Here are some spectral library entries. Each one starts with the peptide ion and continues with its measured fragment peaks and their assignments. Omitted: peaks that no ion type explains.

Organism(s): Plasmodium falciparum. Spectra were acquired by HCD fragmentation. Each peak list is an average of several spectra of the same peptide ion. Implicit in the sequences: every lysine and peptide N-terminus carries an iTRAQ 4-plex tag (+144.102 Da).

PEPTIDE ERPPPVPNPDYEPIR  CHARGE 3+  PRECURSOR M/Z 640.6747
361.209 <999> b5^2+; 677.360 <619> y5; 889.440 <577> y7; 792.484 <533> a6; 820.480 <526> b6;
312.682 <336> b4^2+; 385.257 <305> y3; 410.743 <294> b6^2+; 516.290 <226> b8^2+; 145.109 <192> whole tag;
175.118 <155> y1; 136.075 <154> imm Y; 792.389 <126> y6; 459.270 <125> b7^2+; 264.155 <118> b3^2+;
514.299 <109> y4; 413.227 <99> b2-NH3; 430.253 <96> b2; 212.102 <96> internal-PN; 606.353 <90> b4-H2O;
622.330 <89> b10^2+; 1100.534 <77> y9; 550.769 <73> y9^2+; 635.001 <70> precursor-NH3^3+
Confidence: very high

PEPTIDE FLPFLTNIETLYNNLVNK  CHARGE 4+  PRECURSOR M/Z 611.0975
405.259 <999> b2; 504.328 <584> y3; 136.076 <437> imm Y; 291.216 <296> y1; 649.385 <278> b4;
388.232 <149> y2-NH3; 762.472 <107> b5; 617.413 <95> y4; 326.171 <72> internal-IET-H2O; 215.139 <68> internal-LT;
145.108 <65> whole tag; 200.140 <59> internal-NI-CO; 292.180 <58> b1; 959.551 <58> b7-H2O; 187.144 <53> internal-LT-CO;
621.391 <49> a4; 731.453 <47> y5; 228.135 <43> internal-NI; 243.134 <43> internal-IE; 197.128 <42> internal-LT-H2O;
863.512 <40> b6; 211.145 <40> internal-LP; 185.165 <36> internal-LV-CO; 183.150 <28> internal-LP-CO; 213.161 <25> internal-LV;
1302.725 <24> b10-H2O; 344.182 <24> internal-IET
Confidence: very high